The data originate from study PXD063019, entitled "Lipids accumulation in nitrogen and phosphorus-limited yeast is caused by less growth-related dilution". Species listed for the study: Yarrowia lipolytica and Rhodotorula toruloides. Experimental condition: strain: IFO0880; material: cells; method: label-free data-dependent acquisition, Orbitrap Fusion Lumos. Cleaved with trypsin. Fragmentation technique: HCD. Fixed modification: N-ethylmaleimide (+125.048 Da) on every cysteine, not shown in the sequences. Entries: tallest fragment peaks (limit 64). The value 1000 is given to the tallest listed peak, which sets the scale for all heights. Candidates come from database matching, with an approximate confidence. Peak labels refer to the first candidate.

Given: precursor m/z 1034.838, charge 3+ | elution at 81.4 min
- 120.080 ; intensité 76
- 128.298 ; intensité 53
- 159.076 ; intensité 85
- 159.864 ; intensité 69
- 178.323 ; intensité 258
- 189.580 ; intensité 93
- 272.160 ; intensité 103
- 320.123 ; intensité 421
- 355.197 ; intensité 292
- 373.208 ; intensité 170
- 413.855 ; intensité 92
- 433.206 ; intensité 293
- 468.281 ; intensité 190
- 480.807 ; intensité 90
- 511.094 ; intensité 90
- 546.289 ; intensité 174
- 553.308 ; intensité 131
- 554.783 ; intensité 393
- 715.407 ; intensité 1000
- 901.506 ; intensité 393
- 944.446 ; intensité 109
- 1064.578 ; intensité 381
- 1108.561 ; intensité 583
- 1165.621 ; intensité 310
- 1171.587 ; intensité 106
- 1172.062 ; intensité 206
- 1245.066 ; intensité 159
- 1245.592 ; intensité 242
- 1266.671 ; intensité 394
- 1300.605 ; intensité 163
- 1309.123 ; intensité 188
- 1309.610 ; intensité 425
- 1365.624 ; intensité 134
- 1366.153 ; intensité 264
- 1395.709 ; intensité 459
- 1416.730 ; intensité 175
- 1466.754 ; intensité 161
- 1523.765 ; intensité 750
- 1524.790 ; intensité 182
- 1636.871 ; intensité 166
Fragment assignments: 553.308 y(4) | 1108.561 y(9) | 554.783 y(9)²⁺ | 159.076 b(2) | 272.160 b(3) | 373.208 b(4) | 1300.605 y(21)-NH3²⁺ | 355.197 b(4)-H2O | 468.281 b(5)-H2O | 120.080 Imm-F
Peptide: SALTIQFIQSHFVDEYDPTIEDSYRK [highly likely, 90%]
Mods: none
Elemental formula: C140H208N34O46
Cleavages seen: 5 of 25
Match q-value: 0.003
Protein match: RHTO0S03e03312g1_1 (RHTO0S_03e03312g, A0A061ARW0)
Organism: Rhodotorula toruloides